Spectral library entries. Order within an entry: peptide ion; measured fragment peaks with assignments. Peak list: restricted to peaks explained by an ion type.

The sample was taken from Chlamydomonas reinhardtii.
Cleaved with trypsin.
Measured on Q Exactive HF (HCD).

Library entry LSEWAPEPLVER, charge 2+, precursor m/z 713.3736
839.463/100 <y(7)>
159.092/97 <imm(W)>
175.119/45 <y(1)>
183.113/41 <b(2)-H2O>
613.367/38 <y(5)>
201.124/34 <b(2)>
911.506/34 <y(8) iso1>
910.501/34 <y(8)>
312.156/31 <b(3)-H2O>
102.055/21 <imm(E)>
173.129/18 <a(2)>
330.166/18 <b(3)>
403.162/18 <int SEW>
Confidence: very strong

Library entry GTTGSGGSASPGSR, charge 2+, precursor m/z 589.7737
175.119/100 <y(1)>
775.366/80 <y(9)>
574.294/66 <y(6)>
416.225/61 <y(4)>
919.414/60 <y(11)>
718.348/57 <y(8)>
862.398/54 <y(10)>
661.324/39 <y(7)>
503.253/36 <y(5)>
159.076/33 <b(2)>
242.113/32 <b(3)-H2O>
141.066/26 <b(2)-H2O>
Confidence: very strong

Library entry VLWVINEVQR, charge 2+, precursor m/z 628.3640
159.092/100 <imm(W)>
758.415/56 <y(6)>
185.165/51 <a(2)>
857.483/31 <y(7)>
645.331/27 <y(5)>
175.119/24 <y(1)>
286.154/24 <y(2)-NH3>
1043.564/22 <y(8)>
213.159/21 <b(2)>
399.239/18 <b(3)>
402.246/9 <y(3)>
300.171/8 <int LW>
531.289/7 <y(4)>
272.174/5 <int LW-CO>
228.134/5 <int IN>
101.071/4 <imm(Q)>
Confidence: very strong

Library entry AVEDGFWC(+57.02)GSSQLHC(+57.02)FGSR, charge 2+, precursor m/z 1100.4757
1235.558/100 <y(11)>
763.331/97 <y(6)>
1395.595/97 <y(12)>
626.269/96 <y(5)>
1581.687/58 <y(13)>
175.119/56 <y(1)>
319.173/53 <y(3)>
466.243/49 <y(4)>
143.119/46 <a(2)>
1091.504/44 <y(9)>
791.341/42 <y(13)^2>
159.092/37 <imm(W)>
171.114/37 <b(2)>
893.375/32 <y(15)^2>
876.417/29 <y(7)>
120.081/28 <imm(F)>
110.072/28 <imm(H)>
1091.951/26 <prec-NH3^2>
1178.533/24 <y(10)>
472.208/23 <b(5)>
864.889/23 <y(14)^2>
Confidence: very strong